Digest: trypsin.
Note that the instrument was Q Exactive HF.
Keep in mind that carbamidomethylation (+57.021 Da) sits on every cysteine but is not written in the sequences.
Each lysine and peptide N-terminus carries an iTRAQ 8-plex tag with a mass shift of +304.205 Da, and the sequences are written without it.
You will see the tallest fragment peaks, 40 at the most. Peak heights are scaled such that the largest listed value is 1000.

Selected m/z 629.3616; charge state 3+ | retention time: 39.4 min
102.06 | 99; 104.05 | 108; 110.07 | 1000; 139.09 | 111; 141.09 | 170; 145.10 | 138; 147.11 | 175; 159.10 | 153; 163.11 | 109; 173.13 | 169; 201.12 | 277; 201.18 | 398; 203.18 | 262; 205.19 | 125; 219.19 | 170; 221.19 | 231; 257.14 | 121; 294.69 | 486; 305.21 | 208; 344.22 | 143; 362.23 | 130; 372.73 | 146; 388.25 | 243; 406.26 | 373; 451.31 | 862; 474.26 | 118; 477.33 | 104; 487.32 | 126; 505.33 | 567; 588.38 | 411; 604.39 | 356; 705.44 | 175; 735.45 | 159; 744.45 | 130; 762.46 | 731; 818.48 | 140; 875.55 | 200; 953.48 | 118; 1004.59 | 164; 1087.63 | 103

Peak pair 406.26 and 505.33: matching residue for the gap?
The residue mass of valine (V) is 99.07, which matches the gap of 99.07.

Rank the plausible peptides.
TVVTGIEM[Oxidation]FHK
Probability: 0.99

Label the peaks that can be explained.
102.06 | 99 [immonium E]; 104.05 | 108 [immonium M]; 110.07 | 1000 [immonium H]; 139.09 | 111 [?]; 141.09 | 170 [?]; 145.10 | 138 [?]; 147.11 | 175 [?]; 159.10 | 153 [?]; 163.11 | 109 [?]; 173.13 | 169 [int(VT-CO)]; 201.12 | 277 [int(VT)]; 201.18 | 398 [?]; 203.18 | 262 [?]; 205.19 | 125 [?]; 219.19 | 170 [?]; 221.19 | 231 [?]; 257.14 | 121 [?]; 294.69 | 486 [y2++]; 305.21 | 208 [cleaved tag]; 344.22 | 143 [?]; 362.23 | 130 [?]; 372.73 | 146 [?]; 388.25 | 243 [?]; 406.26 | 373 [b1]; 451.31 | 862 [y1]; 474.26 | 118 [?]; 477.33 | 104 [a2]; 487.32 | 126 [b2-H2O]; 505.33 | 567 [b2]; 588.38 | 411 [y2]; 604.39 | 356 [b3]; 705.44 | 175 [b4]; 735.45 | 159 [y3]; 744.45 | 130 [b5-H2O]; 762.46 | 731 [b5]; 818.48 | 140 [y4-CH4SO]; 875.55 | 200 [b6]; 953.48 | 118 [?]; 1004.59 | 164 [b7]; 1087.63 | 103 [b8-CH4SO]

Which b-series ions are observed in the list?
b1, b2, b3, b4, b5, b6 and b7.

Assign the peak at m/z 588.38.
The peak at m/z 588.38 comes from y2, that is, the last 2 residues (HK), charge 1+.

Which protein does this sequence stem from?
Elongation factor Tu, mitochondrial (A0A8C2Y0N9), residues 349 to 359 (other genes whose proteins hold it: 1).

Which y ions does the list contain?
y1, y2 and y3.